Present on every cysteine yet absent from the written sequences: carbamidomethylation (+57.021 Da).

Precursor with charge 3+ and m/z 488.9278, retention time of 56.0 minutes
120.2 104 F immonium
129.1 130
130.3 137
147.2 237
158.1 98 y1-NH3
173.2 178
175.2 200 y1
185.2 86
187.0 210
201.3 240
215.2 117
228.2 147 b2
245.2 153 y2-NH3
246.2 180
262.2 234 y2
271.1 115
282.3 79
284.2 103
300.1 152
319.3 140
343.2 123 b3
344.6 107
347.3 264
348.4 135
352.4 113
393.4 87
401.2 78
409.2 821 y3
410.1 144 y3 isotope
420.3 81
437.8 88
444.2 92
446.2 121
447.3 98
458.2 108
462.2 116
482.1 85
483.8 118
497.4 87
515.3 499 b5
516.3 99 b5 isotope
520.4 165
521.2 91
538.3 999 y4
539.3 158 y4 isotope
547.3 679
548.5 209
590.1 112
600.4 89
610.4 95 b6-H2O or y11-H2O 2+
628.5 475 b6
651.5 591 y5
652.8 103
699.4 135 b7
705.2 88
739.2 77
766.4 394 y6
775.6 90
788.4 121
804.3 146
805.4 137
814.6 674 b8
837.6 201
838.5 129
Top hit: KVDTALADLEFSR
Conf.: almost certain
Alternatives: none
Modifications: none; Theoretical neutral mass: 1463.7620 Da; Precursor error: -0.3 ppm; Explained intensity: 49%; Bonds covered: 10 of 12; Protein match: Large ribosomal subunit protein uL22 (rplV, A9W4Q6); Precursor neutral mass: 1463.762 Da; Residues whose order the peaks leave open: K1-V2, T4-A5

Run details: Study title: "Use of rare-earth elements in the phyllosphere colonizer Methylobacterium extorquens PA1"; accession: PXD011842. Organism(s): Methylorubrum extorquens PA1. The sample: strain: PA1; material: bacterial cells. The protease here was trypsin. Acquisition details: instrument Orbitrap Fusion, fragmentation HCD. Fragment masses are of low resolution, good to about 0.5 m/z.